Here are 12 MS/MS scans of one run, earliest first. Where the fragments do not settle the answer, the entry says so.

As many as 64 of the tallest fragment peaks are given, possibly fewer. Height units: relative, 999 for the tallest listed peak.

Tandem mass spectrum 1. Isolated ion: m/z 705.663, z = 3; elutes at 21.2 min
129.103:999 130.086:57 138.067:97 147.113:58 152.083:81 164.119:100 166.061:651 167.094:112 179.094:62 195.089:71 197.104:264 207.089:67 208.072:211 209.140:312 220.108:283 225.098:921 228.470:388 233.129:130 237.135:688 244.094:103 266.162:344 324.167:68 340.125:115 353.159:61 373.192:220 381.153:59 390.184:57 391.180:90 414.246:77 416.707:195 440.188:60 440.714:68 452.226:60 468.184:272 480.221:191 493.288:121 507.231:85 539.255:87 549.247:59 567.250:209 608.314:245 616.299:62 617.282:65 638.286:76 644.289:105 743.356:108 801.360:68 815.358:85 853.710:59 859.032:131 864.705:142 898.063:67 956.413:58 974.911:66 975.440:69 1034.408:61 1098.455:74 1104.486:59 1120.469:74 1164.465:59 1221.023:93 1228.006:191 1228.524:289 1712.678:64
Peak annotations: none made
Putative peptide: no confident match

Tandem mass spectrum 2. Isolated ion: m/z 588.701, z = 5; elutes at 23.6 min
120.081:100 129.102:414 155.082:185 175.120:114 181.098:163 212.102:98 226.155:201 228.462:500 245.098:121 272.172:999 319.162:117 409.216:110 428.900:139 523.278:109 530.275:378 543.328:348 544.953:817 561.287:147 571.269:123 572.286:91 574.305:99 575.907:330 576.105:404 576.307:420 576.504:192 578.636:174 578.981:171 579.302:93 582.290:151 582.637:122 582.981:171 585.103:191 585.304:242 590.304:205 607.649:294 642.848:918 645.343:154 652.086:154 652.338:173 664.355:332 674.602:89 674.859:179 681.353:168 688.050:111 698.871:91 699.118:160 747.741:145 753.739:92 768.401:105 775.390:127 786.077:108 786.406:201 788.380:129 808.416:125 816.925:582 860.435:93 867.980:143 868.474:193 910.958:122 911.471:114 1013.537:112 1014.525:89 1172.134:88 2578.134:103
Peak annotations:
internal PG: 155.082
y1: 175.120
b2-CH4SO: 181.098
internal PGG: 212.102
internal PK: 226.155
b2: 245.098
y2: 272.172
y12 3+: 428.900
y10 2+: 530.275
y16 3+: 544.953
y6: 572.286
y17 3+: 578.636
precursor-H2O 5+: 585.103
precursor-NH3 5+: 585.304
y18 3+: 607.649
y12 2+: 642.848
y19 3+: 645.343
y20 3+: 664.355
y15 2+: 768.401
y25 3+: 786.077
y25 3+ isotope: 786.406
y16-NH3 2+: 808.416
y16 2+: 816.925
y18 2+: 910.958
Putative peptide: M(+15.99)PGGPKPGGGPGLSTPGGHPKPPHRGGGEPR
Confidence: 90%
Other candidates: nothing close

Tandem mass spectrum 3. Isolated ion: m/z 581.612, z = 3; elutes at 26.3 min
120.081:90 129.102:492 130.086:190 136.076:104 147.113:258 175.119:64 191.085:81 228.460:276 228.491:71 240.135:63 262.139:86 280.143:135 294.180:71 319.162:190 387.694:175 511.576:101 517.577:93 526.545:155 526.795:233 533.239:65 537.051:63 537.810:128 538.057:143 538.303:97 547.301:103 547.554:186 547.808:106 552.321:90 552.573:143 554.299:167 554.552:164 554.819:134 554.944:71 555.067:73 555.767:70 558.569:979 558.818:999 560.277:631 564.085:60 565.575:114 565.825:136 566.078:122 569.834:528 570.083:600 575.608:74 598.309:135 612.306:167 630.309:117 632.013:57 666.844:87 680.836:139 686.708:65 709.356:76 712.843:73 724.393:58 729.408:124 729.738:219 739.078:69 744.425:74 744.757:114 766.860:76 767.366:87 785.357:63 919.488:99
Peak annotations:
y1-H2O: 129.102
y1-NH3: 130.086
y1: 147.113
y2: 262.139
b4 2+: 280.143
y3: 319.162
precursor-CH4SO 3+: 560.277
precursor-H2O 3+: 575.608
b12 2+: 712.843
b6-NH3: 785.357
Putative peptide: MRRDGWPAM(+15.99)GIHGDK
Confidence: 85%
Other candidates: something else, 15%

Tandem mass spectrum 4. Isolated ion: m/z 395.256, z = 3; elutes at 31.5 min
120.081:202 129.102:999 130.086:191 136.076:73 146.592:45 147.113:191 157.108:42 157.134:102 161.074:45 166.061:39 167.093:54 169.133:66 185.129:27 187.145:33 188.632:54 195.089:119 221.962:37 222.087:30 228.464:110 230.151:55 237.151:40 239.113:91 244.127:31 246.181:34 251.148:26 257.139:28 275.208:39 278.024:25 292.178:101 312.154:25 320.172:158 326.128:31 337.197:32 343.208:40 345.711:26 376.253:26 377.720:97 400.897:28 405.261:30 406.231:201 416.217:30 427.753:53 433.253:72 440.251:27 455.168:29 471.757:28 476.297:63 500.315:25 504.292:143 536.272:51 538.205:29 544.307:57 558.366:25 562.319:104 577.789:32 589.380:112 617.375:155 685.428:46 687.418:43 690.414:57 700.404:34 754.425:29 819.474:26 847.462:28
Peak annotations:
y1-H2O: 129.102
y1-NH3: 130.086
y1: 147.113
a2: 157.134
b2: 185.129
y9 2+: 500.315
y5: 558.366
y6: 687.418
Putative peptide: ALALKEALARK
Confidence: 30%
Other candidates: KIRDILAQVK, 10%; something else, 60%
Different peptides fit this precursor.

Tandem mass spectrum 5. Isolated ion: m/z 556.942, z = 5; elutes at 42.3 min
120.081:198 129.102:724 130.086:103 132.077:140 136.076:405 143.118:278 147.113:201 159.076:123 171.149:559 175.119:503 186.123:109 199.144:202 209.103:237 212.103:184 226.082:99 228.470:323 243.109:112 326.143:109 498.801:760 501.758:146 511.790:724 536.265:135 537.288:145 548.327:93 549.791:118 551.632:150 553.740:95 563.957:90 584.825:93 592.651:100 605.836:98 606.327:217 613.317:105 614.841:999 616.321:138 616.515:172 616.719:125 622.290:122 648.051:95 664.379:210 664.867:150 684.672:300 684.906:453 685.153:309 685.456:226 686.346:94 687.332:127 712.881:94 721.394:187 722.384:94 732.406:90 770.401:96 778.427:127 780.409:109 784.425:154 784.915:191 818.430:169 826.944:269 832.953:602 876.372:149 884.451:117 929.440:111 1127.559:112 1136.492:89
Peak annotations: none made
Putative peptide: unassigned

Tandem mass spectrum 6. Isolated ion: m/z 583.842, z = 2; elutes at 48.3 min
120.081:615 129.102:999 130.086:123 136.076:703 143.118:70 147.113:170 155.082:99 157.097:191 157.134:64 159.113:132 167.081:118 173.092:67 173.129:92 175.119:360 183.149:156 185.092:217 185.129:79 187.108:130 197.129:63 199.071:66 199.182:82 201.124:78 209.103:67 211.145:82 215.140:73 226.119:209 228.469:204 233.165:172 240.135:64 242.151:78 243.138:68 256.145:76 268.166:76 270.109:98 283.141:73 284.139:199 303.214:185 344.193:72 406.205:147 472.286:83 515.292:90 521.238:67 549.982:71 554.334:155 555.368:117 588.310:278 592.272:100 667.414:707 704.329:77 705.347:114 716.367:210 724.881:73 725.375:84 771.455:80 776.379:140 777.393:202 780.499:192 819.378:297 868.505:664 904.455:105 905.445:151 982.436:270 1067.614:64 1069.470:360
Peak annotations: none made
Putative peptide: no confident match

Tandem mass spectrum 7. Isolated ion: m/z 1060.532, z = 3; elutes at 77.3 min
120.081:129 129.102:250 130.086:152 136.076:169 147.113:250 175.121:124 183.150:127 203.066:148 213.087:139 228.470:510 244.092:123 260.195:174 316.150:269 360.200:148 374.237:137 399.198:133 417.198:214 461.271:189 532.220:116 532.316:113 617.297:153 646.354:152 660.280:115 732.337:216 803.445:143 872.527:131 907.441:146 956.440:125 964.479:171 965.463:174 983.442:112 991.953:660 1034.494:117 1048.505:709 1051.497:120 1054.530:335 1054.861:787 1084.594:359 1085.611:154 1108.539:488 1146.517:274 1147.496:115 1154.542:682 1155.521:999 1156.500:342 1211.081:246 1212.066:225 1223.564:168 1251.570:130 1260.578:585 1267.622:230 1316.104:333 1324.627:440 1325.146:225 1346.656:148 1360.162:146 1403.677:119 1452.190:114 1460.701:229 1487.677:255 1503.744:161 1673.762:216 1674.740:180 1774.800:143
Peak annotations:
imm F: 120.081
y1-H2O: 129.102
y1-NH3: 130.086
imm Y: 136.076
y1: 147.113
b2-NH3: 213.087
y2: 260.195
y3: 374.237
y4: 461.271
y5: 532.316
y6: 646.354
b11 2+: 732.337
y8: 872.527
b16-NH3 2+: 983.442
b16 2+: 991.953
b17 2+: 1048.505
precursor-H2O 3+: 1054.530
precursor-NH3 3+: 1054.861
y10: 1084.594
b19 2+: 1154.542
b20 2+: 1211.081
b21 2+: 1267.622
b22 2+: 1324.627
b23 2+: 1360.162
b24 2+: 1403.677
b25-NH3 2+: 1452.190
b25 2+: 1460.701
Putative peptide: QTMERERQQFEGYGLEIPDILNASNLK
Confidence: 90%
Other candidates: nothing close

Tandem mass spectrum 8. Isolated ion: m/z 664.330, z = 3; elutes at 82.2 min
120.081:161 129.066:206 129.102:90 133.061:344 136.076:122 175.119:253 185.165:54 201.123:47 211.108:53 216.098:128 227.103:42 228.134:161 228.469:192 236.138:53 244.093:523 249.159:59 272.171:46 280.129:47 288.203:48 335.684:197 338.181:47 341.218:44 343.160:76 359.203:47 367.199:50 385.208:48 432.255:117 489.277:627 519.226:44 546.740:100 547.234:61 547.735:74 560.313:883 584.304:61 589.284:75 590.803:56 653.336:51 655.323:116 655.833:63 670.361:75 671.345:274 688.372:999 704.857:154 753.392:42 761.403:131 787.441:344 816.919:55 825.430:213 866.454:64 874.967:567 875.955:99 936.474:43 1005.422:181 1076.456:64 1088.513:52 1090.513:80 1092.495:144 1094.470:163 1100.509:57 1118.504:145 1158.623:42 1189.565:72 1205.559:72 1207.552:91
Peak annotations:
b2: 129.066
y1: 175.119
y2: 288.203
y6-H2O 2+: 335.684
y4: 432.255
y5: 560.313
y6-H2O: 670.361
y6-NH3: 671.345
y6: 688.372
Putative peptide: AGHPPSDGQQRATQQGSLR
Confidence: 80%
Other candidates: something else, 20%

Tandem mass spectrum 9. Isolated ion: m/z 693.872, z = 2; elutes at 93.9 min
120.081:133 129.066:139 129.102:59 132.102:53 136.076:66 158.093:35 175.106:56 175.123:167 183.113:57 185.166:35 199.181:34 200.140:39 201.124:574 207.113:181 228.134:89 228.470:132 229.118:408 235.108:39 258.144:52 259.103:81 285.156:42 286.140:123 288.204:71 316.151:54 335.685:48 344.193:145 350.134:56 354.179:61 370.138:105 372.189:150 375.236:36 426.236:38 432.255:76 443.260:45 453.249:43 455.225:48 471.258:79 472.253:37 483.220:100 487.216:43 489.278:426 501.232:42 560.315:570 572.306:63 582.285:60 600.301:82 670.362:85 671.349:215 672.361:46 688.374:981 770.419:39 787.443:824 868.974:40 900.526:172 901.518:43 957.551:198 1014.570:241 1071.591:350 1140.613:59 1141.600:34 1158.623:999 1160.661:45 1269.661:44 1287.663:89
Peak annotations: none made
Putative peptide: unassigned

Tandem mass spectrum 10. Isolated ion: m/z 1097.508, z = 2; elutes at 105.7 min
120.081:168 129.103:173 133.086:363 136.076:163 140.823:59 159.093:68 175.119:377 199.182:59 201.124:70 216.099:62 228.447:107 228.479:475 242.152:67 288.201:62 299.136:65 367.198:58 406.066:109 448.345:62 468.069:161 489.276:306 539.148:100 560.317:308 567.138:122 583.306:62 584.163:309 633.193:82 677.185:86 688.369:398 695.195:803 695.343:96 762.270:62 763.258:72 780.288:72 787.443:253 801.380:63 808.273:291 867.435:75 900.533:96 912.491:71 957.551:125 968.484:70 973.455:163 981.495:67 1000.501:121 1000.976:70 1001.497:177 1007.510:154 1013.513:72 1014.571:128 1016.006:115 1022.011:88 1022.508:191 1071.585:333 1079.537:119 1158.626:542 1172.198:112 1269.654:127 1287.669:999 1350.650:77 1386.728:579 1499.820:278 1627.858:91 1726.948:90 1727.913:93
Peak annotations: none made
Putative peptide: none found

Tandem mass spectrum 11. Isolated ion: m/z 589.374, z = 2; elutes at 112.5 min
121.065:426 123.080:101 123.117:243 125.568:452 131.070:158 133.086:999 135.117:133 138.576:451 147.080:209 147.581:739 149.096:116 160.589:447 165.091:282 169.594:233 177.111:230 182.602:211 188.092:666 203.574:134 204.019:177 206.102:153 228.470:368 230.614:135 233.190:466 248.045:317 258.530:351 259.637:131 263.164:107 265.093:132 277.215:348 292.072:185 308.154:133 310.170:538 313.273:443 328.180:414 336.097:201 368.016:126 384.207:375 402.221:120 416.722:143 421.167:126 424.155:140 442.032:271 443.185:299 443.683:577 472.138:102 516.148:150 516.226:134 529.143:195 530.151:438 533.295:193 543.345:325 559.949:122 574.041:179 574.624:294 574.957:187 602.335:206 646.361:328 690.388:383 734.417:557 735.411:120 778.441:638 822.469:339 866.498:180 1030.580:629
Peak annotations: none made
Putative peptide: no peptide assigned

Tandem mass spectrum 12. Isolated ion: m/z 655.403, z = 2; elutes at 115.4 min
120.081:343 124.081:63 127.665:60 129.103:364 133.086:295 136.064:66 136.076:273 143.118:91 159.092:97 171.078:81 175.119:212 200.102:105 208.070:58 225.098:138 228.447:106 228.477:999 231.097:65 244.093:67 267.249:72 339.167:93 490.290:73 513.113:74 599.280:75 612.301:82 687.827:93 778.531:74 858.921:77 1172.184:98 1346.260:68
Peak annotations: none made
Putative peptide: no reliable match

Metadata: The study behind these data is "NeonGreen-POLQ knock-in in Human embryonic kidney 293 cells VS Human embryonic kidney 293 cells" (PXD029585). Species of origin: Homo sapiens. Experimental condition: strain: HEK-293T; material: nuclear extract; extract: mNeonGreen-Trap immunoprecipitation. Protein digestion was performed with trypsin. Run on Orbitrap Exploris 480, fragmented with HCD.